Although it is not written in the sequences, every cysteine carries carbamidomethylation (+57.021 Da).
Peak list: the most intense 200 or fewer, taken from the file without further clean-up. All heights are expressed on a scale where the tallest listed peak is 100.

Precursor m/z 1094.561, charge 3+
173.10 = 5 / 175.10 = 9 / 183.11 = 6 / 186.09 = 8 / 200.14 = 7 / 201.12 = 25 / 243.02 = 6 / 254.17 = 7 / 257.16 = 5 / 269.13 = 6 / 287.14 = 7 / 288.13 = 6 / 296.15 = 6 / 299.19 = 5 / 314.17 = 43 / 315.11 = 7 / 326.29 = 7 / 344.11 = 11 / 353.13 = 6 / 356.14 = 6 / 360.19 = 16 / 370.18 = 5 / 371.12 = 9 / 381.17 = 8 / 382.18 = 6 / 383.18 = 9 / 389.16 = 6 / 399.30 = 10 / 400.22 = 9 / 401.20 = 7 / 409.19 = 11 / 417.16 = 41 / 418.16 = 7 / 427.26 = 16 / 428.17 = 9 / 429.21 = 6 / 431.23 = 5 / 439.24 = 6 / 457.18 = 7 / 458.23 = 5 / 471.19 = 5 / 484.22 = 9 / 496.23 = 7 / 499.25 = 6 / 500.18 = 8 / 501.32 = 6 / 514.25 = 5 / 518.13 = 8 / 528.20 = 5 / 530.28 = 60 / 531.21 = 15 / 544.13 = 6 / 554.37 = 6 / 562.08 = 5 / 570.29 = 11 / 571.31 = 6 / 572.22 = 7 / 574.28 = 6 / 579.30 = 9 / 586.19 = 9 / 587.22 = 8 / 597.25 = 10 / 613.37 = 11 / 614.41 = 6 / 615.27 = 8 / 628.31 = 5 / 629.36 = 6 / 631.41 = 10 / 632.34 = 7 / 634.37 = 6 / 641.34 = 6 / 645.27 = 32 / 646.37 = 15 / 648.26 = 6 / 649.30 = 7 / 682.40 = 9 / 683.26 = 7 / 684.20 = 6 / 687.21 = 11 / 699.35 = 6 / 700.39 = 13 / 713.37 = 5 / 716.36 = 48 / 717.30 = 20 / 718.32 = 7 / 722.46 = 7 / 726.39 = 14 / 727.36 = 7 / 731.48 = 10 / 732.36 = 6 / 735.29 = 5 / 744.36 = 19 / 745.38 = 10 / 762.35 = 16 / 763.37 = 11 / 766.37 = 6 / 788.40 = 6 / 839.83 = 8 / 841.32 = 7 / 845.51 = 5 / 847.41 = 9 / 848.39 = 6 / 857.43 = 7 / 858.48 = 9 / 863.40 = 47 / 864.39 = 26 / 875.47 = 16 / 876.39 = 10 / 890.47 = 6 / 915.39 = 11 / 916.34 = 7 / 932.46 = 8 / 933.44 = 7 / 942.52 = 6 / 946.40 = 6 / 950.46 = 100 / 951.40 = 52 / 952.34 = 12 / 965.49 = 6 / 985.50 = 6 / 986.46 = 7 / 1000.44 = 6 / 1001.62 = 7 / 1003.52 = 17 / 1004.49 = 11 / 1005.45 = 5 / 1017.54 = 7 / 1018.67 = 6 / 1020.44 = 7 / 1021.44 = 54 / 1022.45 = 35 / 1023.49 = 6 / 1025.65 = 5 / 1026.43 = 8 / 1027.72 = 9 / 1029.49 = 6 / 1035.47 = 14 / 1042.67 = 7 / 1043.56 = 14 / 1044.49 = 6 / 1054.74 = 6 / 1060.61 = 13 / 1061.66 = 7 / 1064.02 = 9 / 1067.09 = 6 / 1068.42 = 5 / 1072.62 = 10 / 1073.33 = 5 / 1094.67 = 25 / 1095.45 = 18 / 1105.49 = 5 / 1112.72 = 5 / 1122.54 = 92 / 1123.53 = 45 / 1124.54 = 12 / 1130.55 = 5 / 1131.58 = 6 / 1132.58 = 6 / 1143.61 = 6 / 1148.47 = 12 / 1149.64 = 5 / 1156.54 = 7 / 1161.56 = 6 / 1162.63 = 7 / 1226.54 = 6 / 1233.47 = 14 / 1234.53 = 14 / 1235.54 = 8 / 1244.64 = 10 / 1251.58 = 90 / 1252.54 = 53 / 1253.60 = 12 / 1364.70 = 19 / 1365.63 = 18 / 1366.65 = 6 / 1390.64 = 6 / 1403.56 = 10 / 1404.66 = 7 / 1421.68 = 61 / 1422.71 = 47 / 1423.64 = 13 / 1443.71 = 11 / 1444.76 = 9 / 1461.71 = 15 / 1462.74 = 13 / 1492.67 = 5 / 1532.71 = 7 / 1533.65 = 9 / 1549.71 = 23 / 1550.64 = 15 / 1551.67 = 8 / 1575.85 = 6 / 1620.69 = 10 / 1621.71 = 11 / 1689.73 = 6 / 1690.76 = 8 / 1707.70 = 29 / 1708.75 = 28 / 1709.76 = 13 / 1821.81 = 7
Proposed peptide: EALISTFLQGTTQAISAQGLETASFADLGGQR - 99%
Share of listed intensity explained: 59%
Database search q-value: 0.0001
Protein match: Obscurin (OBSCN, Q5VST9)
Protein positions: 5480-5511
Organism: Homo sapiens
Measured neutral mass: 3280.661 Da
Stretches of unproven order: E1-A2, T12-Q13, G30-Q31
Annotation: 173.10 [a2], 175.10 [y1], 201.12 [b2], 296.15 [b3-H2O], 314.17 [b3], 360.19 [y3], 409.19 [b4-H2O], 417.16 [y4], 418.16 [y4 isotope], 427.26 [b4], 496.23 [b5-H2O], 514.25 [b5], 530.28 [y5], 531.21 [y5 isotope], 597.25 [b6-H2O], 615.27 [b6], 628.31 [y6-NH3], 645.27 [y6], 646.37 [y6 isotope], 699.35 [y7-NH3], 716.36 [y7], 717.30 [y7 isotope], 744.36 [b7-H2O], 745.38 [b7-H2O isotope], 762.35 [b7], 857.43 [b8-H2O], 863.40 [y8], 864.39 [y8 isotope], 875.47 [b8], 876.39 [b8 isotope], 932.46 [y9-H2O], 950.46 [y9], 951.40 [y9 isotope], 985.50 [b9-H2O], 986.46 [b9-NH3], 1003.52 [b9], 1021.44 [y10], 1022.45 [y10 isotope], 1043.56 [b10-NH3], 1044.49 [b10-NH3 isotope], 1060.61 [b10], 1061.66 [b10 isotope], 1105.49 [y11-NH3], 1122.54 [y11], 1123.53 [y11 isotope], 1143.61 [b11-H2O], 1161.56 [b11], 1244.64 [b12-H2O], 1251.58 [y12], 1252.54 [y12 isotope], 1364.70 [y13], 1365.63 [y13 isotope], 1390.64 [b13], 1421.68 [y14], 1422.71 [y14 isotope], 1443.71 [b14-H2O], 1461.71 [b14], 1462.74 [b14 isotope], 1549.71 [y15], 1550.64 [y15 isotope], 1620.69 [y16], 1621.71 [y16 isotope], 1707.70 [y17], 1708.75 [y17 isotope]

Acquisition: The sample under study is from Homo sapiens. Recorded for this sample: material: skeletal muscle biopsy; clinical group: healthy (no neuromuscular disorder); extract: whole tissue protein lysate, tryptic digest. The protease used was trypsin. Acquisition: HCD on Orbitrap Fusion Lumos. Fragment masses are of low resolution, good to about 0.5 m/z.